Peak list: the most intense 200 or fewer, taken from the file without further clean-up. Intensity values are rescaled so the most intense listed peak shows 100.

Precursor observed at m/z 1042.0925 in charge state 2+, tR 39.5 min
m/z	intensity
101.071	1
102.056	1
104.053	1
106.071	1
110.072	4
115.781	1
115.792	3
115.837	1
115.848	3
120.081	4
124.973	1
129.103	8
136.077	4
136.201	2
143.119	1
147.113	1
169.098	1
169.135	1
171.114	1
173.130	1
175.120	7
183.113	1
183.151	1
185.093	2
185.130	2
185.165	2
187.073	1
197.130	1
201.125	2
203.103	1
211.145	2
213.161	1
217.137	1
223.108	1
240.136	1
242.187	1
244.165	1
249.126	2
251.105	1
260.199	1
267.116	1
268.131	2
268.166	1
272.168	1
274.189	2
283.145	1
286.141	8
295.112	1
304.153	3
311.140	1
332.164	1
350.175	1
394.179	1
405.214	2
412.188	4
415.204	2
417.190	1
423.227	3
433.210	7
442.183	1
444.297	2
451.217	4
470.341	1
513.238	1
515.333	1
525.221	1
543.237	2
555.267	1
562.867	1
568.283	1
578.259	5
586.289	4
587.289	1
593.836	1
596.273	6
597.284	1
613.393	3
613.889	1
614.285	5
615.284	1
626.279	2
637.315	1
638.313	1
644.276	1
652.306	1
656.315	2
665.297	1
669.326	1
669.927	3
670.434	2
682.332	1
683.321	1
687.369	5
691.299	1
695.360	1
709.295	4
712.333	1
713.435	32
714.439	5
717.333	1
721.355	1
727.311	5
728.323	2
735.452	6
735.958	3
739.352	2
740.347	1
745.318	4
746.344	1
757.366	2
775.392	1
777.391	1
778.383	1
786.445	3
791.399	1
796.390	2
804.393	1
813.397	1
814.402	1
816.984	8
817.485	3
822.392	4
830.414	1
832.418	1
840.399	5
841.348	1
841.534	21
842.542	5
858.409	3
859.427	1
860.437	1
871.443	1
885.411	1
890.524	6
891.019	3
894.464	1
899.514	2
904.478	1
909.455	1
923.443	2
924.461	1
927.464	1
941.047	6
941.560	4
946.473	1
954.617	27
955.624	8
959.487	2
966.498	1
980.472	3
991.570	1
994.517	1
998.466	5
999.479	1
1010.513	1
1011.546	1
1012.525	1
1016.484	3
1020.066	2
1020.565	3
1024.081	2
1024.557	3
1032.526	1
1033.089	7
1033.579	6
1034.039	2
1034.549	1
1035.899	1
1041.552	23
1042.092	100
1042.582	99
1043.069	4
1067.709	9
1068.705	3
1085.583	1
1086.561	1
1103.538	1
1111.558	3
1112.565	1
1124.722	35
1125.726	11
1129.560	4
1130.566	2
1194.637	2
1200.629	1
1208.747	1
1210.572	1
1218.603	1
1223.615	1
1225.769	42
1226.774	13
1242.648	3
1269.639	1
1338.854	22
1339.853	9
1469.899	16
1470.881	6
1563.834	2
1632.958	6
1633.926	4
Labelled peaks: y1 (175.120), y2 (274.189), y4 (444.297), y5 (515.333), y7 (713.435), y8 (841.534), y9 (954.617), y10 (1067.709), y11 (1124.722), y11^2 (562.867), y12 (1225.769), y12^2 (613.393), y13 (1338.854), y13^2 (669.927), y14 (1469.899), y14^2 (735.452), y15 (1632.958), y15^2 (816.984), y16^2 (890.524), y17^2 (941.047), y18^2 (991.570), b2 (203.103), b3 (304.153), b4 (451.217), b5 (614.285), b6 (745.318), b7 (858.409), b9 (1016.484), b10 (1129.560), b11 (1242.648), y12-NH3 (1208.747), b2-H2O (185.093), b3-H2O (286.141), b4-H2O (433.210), b5-H2O (596.273), b6-H2O (727.311), b7-H2O (840.399), b9-H2O (998.466), b10-H2O (1111.558), a4 (423.227), a5 (586.289), a6 (717.333), a7 (830.414), prec-H2O^2 (1033.089), prec^2 (1042.092), internal-GI-CO (143.119), internal-GI (171.114), internal-IV-CO (185.165), internal-IV (213.161), internal-IK (242.187), internal-TF (249.126), internal-YM-CO (267.116), internal-FY-CO (283.145), internal-YM (295.112), internal-FY (311.140), internal-TTF-H2O (332.164), internal-TTF (350.175), internal-TFY-H2O (394.179), internal-TFY (412.188), internal-FYM (442.183), internal-TTFY (513.238), internal-FYML (555.267), immonium M (104.053), immonium F (120.081), immonium Y (136.077), a5 13C (587.289), b5 13C (615.284), y13^2 13C (670.434), y7 13C (714.439), y14^2 13C (735.958), y15^2 13C (817.485), y8 13C (842.542), y16^2 13C (891.019), y9 13C (955.624), y10 13C (1068.705), b10-H2O 13C (1112.565), y11 13C (1125.726), b10 13C (1130.566), y12 13C (1226.774), y13 13C (1339.853)
Rank 1: TTTFYMLTGIIKPTAGIVR
ID confidence: confident, 99%
Modifications: none; Share of listed intensity explained: 63%; Organism: Nitratidesulfovibrio vulgaris; Stretches of unproven order: P13-T14, G16-I17

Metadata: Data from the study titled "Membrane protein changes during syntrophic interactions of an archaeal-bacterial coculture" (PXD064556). Species in the dataset: Nitratidesulfovibrio vulgaris str. Hildenborough and Methanococcus maripaludis S2. Experimental condition: material: whole cells; medium: CCMA medium, anaerobic, 37 °C; time: stationary phase. The sample was digested using trypsin. Instrument used: Orbitrap Exploris 480. Fragmentation used: HCD.